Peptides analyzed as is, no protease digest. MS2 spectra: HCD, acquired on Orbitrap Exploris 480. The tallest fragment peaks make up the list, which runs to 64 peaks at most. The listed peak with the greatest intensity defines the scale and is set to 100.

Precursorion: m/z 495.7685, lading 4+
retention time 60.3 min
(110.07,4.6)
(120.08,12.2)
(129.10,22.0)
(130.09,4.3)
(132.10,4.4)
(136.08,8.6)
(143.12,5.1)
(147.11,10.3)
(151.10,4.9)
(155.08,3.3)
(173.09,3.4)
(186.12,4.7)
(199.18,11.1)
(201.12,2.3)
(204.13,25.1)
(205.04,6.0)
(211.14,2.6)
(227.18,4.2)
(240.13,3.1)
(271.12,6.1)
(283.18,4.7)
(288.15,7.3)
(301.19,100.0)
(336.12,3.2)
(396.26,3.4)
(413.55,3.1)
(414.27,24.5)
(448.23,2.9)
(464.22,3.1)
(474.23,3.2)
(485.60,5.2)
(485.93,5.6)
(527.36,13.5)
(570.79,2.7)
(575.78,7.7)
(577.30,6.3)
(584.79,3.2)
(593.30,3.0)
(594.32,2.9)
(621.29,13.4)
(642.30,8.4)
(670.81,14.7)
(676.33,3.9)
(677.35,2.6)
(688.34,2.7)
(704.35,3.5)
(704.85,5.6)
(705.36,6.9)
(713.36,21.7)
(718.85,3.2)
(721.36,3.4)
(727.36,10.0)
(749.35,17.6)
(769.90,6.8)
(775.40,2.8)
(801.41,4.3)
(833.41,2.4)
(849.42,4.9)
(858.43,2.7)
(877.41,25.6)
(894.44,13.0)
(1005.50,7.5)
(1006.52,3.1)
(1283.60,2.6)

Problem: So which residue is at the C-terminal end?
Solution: K, lysine.

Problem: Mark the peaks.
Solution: y3 at 301.19 | b6 at 877.41 | y2 at 204.13 | y4 at 414.27 | y1-H2O at 129.10 | b5 at 749.35 | b10^2 at 670.81 | y5 at 527.36 | b4 at 621.29 | immonium F at 120.08 | internal-II-CO at 199.18 | y1 at 147.11 | b11^2 at 727.36 | immonium Y at 136.08 | b9^2 at 642.30 | b8-H2O^2 at 575.78 | b2 at 288.15 | b2-NH3 at 271.12 | a6 at 849.42 | y3^2 at 151.10 | y3-H2O at 283.18 | y2-H2O at 186.12 | y1-NH3 at 130.09 | internal-II at 227.18 | a5 at 721.36 | y4-H2O at 396.26 | internal-PG at 155.08 | internal-YDG at 336.12 | b3 at 474.23 | b8^2 at 584.79 | internal-KYDG at 464.22 | a4 at 593.30 | internal-LP at 211.14 | b9 at 1283.60

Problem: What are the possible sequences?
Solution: MRWFQQKYDGIILPGK (0.99)

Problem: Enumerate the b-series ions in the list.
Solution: b2, b3, b4, b5, b6, b8, b9, b10 and b11.